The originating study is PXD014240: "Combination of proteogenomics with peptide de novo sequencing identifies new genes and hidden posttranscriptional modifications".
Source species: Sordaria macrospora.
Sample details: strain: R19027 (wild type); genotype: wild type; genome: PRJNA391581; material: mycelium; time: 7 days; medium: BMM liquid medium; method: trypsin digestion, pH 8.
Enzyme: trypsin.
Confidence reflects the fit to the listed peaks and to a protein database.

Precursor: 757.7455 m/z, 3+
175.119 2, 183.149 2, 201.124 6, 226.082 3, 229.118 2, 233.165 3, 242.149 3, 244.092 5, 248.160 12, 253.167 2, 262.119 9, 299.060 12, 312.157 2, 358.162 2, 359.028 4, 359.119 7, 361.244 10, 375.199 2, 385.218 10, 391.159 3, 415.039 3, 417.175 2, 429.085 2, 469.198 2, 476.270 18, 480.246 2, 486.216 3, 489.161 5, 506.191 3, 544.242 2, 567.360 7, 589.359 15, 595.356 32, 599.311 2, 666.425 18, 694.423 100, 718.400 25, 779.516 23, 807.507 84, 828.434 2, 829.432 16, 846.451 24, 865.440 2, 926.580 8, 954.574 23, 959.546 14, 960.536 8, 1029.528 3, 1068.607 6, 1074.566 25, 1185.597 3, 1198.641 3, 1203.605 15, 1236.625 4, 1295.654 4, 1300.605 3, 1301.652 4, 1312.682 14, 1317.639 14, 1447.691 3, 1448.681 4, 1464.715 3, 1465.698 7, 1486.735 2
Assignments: 201.124 int DL-CO, 226.082 int NE-H2O, 229.118 int DL, 242.149 int LQ, 244.092 int NE, 248.160 y2, 253.167 b2-NH3, 262.119 int FN, 358.162 int EDL, 359.119 int NED, 361.244 y3, 375.199 int IFN, 385.218 b3, 391.159 int FNE, 476.270 y4, 486.216 int EDLQ, 506.191 int FNED, 567.360 a5, 589.359 y5, 595.356 b5, 666.425 a6, 694.423 b6, 718.400 y6, 779.516 a7, 807.507 b7, 829.432 y7-NH3, 846.451 y7, 926.580 a8, 954.574 b8, 959.546 y8, 1068.607 b9, 1074.566 y9, 1185.597 y10-H2O, 1203.605 y10, 1295.654 b11-NH3, 1312.682 b11, 1317.639 y11, 1447.691 y12-NH3, 1464.715 y12
Top candidate: IRDPIVIFNEDLQELDLTK (confidence 0.99)
Modifications: none
Formula: C102H167N25O33
Mass error: -0.5 ppm
Matched intensity: 86%
Bond coverage: 14 of 18
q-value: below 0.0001
Residues the ladder does not order: I1-D3, P4-I5, T18-K19